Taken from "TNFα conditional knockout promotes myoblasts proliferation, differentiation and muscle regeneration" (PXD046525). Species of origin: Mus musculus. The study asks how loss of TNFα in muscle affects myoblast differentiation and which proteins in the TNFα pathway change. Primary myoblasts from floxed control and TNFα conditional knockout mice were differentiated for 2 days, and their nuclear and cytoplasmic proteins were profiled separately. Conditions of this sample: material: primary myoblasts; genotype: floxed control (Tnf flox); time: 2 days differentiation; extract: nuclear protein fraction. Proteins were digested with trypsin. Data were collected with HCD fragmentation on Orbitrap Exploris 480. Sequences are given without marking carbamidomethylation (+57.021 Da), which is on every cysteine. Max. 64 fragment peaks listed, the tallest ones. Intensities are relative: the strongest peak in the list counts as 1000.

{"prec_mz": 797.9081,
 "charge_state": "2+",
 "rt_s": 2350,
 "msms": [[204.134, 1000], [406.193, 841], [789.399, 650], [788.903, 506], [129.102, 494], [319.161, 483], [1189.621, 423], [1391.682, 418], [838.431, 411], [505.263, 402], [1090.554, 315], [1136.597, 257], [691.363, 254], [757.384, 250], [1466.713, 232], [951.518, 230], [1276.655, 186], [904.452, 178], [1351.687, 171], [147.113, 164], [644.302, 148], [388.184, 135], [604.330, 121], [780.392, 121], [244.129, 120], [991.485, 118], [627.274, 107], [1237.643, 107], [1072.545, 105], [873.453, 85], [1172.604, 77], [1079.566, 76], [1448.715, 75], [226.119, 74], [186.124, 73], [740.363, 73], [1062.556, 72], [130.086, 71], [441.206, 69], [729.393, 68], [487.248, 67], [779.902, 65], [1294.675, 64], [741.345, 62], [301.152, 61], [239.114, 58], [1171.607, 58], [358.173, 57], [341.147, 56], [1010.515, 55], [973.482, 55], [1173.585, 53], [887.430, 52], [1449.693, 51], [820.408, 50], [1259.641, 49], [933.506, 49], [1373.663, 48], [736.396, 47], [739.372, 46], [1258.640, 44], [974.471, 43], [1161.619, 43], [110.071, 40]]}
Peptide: KYGTNPSTGEKLDGK
Chance of being right: 0.90
Modified residues: none
Formula: C68H111N19O25
Mass error: +1.1 ppm
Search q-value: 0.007
Organism: Mus musculus
Measured neutral mass: 1593.802 Da
Fragment assignments:
y1: 147.113
y2: 204.134
y3: 319.161
y14: 1466.713
b12: 1276.655
b13: 1391.682
b14: 1448.715
y1-H2O: 129.102
y1-NH3: 130.086
y2-H2O: 186.124
y3-H2O: 301.152
y14-NH3: 1449.693
b6-NH3: 644.302
b12-H2O: 1258.640
b13-H2O: 1373.663
parent-H2O 2+: 788.903
parent-NH3 2+: 789.399
b12-H2O isotope: 1259.641